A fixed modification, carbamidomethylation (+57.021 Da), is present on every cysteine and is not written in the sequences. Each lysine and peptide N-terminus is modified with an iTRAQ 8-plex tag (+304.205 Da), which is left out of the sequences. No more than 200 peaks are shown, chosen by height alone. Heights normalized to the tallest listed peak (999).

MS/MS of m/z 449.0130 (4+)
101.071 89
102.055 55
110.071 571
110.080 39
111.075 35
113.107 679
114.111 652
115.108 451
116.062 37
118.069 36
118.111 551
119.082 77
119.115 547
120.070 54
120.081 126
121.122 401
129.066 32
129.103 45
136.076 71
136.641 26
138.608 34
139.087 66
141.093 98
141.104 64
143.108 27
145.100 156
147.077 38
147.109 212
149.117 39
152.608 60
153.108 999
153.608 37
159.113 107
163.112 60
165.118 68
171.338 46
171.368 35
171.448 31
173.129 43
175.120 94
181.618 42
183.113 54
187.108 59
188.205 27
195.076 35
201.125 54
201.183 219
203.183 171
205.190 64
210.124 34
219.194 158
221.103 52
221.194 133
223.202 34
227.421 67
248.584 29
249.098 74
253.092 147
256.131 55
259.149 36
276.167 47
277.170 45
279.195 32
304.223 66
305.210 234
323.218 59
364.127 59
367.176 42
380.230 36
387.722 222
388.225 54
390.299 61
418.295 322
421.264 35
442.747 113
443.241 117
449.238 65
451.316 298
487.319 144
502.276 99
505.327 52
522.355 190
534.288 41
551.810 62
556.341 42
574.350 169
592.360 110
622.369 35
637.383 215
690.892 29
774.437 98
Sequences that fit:
1) LSSVVTQHDAK	very high
Mods: only the fixed ones; Chemical formula: C64[13C]14H133N21[15N]2O24; Calculated mass: 1792.0304 Da; Precursor error: -4.2 ppm; Bond coverage: 9 of 10; Stretches of unproven order: T6-Q7
Annotation: y1 +K (451.316) | y2 +A (522.355) | y3 +D (637.383) | y4 +H (774.437) | y4(2+) (387.722) | y6(2+) +TQ (502.276) | y7(2+) +V (551.810) | b1 +L (418.295) | b2 +S (505.327) | b3 +S (592.360) | y5-18(2+) (442.747) | y5-17(2+) (443.241) | b2-18 (487.319) | b3-18 (574.350) | a1 (390.299) | Q immonium (101.071) | H immonium (110.071) | whole tag (305.210) | reporter ion (113.107) | reporter ion (114.111) | reporter ion (115.108) | reporter ion (118.111) | reporter ion (119.115) | reporter ion (121.122) | H immonium 13C (111.075) | y4(2+) 13C (388.225)

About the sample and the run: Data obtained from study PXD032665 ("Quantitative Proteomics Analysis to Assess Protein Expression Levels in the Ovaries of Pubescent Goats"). Sample origin: Capra hircus. Sample details: strain: Anhui white goat; material: ovary; itraq mix: prepubertal and pubertal ovaries. The digestion used trypsin. Data were collected on Q Exactive HF.